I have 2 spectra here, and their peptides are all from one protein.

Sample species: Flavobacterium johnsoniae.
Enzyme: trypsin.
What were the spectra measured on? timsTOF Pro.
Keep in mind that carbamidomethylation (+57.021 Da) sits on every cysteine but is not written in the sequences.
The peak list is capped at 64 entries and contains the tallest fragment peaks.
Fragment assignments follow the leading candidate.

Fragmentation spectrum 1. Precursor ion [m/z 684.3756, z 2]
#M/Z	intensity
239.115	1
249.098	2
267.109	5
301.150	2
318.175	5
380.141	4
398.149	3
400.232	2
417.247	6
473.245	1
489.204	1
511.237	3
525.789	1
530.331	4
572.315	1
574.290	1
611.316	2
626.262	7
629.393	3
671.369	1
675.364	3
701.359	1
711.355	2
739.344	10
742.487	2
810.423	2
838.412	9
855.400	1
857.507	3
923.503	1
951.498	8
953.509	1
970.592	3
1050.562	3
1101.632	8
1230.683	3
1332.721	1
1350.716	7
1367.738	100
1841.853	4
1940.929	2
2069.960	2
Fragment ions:
- 239.115: a2
- 249.098: b2-H2O
- 267.109: b2
- 301.150: y3-NH3
- 318.175: y3
- 380.141: b3-H2O
- 398.149: b3
- 417.247: y4
- 473.245: int(MLDI)
- 489.204: int(EMLD)
- 511.237: b4
- 525.789: b9(2+)
- 530.331: y5
- 574.290: b10-NH3(2+)
- 611.316: b11(2+)
- 626.262: b5
- 629.393: y6
- 675.364: prec-H2O(2+)
- 739.344: b6
- 742.487: y7
- 810.423: a7
- 838.412: b7
- 857.507: y8
- 923.503: a8
- 951.498: b8
- 970.592: y9
- 1050.562: b9
- 1101.632: y10
- 1230.683: y11
- 1367.738: prec
Suggested sequence: HEMLDIVIVNGK [99%]

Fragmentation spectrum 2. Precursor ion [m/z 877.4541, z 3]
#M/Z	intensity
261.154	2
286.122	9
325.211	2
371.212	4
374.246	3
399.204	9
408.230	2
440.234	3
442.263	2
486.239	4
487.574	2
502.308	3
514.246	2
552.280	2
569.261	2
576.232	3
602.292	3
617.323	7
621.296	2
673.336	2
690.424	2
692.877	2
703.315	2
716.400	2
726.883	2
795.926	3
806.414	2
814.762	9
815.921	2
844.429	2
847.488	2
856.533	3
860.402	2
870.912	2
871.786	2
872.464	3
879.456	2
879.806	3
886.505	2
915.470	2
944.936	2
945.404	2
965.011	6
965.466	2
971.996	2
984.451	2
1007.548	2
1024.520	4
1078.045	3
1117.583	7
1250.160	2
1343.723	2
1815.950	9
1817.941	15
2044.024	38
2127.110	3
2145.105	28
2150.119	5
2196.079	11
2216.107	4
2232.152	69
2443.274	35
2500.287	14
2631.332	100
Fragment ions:
- 261.154: y2
- 286.122: b3
- 371.212: a4
- 374.246: y3
- 399.204: b4
- 408.230: y7(2+)
- 486.239: b5
- 502.308: y4
- 617.323: y5
- 716.400: y6
- 814.762: y22(3+)
- 871.786: prec-NH3(3+)
- 886.505: y8
- 965.011: y17(2+)
- 1250.160: y23(2+)
- 1343.723: y12
- 1815.950: y16
- 2044.024: y18
- 2127.110: y19-H2O
- 2145.105: y19
- 2232.152: y20
Suggested sequence: MGPISTDLPEFVEAEKAVVDQINK [99%]

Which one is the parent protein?
succinate dehydrogenase (SAMN05444388_109143, A0A1M5S6G5).

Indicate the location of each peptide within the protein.
HEMLDIVIVNGK (189-200), MGPISTDLPEFVEAEKAVVDQINK (494-517).

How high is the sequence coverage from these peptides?
36 of 666 residues covered (5%).